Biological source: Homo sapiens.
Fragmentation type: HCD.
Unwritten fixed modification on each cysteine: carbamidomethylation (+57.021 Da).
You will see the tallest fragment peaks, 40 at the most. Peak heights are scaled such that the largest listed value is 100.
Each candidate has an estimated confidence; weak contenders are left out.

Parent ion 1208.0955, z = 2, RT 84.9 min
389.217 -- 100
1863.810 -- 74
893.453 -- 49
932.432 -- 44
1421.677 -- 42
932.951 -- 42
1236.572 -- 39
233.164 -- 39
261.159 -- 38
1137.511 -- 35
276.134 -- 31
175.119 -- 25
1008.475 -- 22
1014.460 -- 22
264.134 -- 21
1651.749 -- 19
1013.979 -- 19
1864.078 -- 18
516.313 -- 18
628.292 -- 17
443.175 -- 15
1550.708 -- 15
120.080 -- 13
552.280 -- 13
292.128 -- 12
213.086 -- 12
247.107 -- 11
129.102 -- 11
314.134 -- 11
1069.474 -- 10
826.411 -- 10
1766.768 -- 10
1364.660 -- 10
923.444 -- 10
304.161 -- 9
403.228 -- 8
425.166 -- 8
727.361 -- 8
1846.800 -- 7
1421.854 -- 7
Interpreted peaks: [(175.119, "y(1) +R"), (304.161, "y(2) +E"), (403.228, "y(3) +V"), (516.313, "y(4) +L"), (826.411, "y(14)++"), (1013.979, "y(17)++ +YPD"), (261.159, "b(2) +LF"), (389.217, "b(3) +Q"), (552.280, "b(4) +Y"), (923.444, "y(16)-H2O++"), (1651.749, "b(14)-H2O"), (233.164, "a(2)"), (314.134, "PDT internal"), (443.175, "PDTE internal"), (628.292, "PDTEGK internal"), (120.080, "Imm-F")]
Shortlist:
- LFQYPDTEGKVEDFTELVER [90%]
PTMs: none
Monoisotopic mass: 2414.1642 Da
Precursor mass error: +5.1 ppm
Cleavages seen: 8 of 19
Protein match: Glycine dehydrogenase (decarboxylating), mitochondrial (GLDC, P23378)
Protein positions: 263-282
Species: Homo sapiens
Order not shown by the fragments: L1-F2, P5-D6, T7-E16